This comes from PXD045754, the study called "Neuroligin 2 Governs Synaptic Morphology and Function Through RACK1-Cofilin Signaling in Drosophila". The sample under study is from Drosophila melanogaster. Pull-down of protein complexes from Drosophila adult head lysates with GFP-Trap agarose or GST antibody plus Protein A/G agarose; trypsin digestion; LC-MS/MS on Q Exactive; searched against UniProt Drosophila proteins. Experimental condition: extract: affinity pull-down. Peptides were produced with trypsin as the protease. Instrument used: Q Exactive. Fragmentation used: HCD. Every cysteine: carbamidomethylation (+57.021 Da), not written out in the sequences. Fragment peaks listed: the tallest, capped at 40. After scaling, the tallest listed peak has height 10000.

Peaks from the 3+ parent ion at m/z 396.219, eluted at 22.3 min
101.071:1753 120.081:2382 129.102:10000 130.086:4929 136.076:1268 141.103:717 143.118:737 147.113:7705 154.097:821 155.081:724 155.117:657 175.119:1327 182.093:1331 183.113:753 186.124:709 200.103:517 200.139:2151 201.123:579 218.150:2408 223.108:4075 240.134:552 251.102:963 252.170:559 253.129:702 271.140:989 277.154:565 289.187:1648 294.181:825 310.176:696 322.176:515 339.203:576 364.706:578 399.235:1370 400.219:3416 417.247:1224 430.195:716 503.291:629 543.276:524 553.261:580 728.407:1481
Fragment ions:
| m/z | ion |
|---|---|
| 101.071 | imm. Q |
| 129.102 | y1-H2O+ |
| 130.086 | y1-NH3+ |
| 147.113 | y1+ |
| 200.139 | a2+ |
| 201.123 | y2-NH3+ |
| 218.150 | y2+ |
| 271.140 | internal QAA |
| 289.187 | y3+ |
| 294.181 | y6++ |
| 339.203 | b3-NH3+ |
| 399.235 | y4-H2O+ |
| 400.219 | y4-NH3+ |
| 417.247 | y4+ |
| 430.195 | internal KEDG |
Candidate: NLKEDGIQAAK
Estimated confidence: confident, 99%
Formula: C50H87N15O18
Explained intensity: 62%
Bond coverage: 5 of 10
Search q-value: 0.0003
Residues whose order the peaks leave open: N1-D5, G6-I7